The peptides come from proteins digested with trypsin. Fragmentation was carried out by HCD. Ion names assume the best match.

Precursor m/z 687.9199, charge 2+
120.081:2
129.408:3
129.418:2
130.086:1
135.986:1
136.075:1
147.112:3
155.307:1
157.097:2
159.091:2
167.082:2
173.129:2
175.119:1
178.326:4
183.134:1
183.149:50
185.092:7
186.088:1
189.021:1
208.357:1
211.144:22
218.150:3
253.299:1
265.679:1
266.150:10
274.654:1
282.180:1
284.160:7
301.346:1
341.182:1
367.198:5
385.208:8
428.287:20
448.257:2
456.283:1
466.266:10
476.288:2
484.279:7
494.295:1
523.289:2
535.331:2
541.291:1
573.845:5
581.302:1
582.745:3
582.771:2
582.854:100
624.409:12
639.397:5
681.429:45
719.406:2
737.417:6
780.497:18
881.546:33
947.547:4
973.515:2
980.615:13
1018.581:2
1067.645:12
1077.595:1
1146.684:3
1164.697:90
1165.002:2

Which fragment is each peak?
m/z 130.086: y1-17
m/z 147.112: y1
m/z 157.097: internal-VG
m/z 167.082: internal-PS-18
m/z 183.149: a2
m/z 185.092: internal-PS
m/z 211.144: b2
m/z 218.150: y2
m/z 266.150: internal-PSV-18
m/z 282.180: internal-PLA
m/z 284.160: internal-PSV
m/z 385.208: internal-PSVT
m/z 428.287: y4
m/z 476.288: b5-18
m/z 484.279: internal-PSVTV
m/z 494.295: b5
m/z 573.845: y12-18^2+
m/z 582.854: y12^2+
m/z 624.409: y6
m/z 639.397: y13^2+
m/z 681.429: y7
m/z 780.497: y8
m/z 881.546: y9
m/z 947.547: b10
m/z 980.615: y10
m/z 1067.645: y11
m/z 1146.684: y12-18
m/z 1164.697: y12

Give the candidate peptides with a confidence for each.
PIPSVTVGPVPLAK
Posterior probability: 99%
Lower-ranked matches: none

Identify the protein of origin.
Myosin 5 (FGENESH: predicted gene_17.57, A0A0K3CQS6, Rhodotorula toruloides), residues 1727 to 1740.

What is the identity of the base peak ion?
The ion observed at m/z 582.854 is y12^2+. It represents the last 12 residues (PSVTVGPVPLAK), charge 2+.

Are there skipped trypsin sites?
None.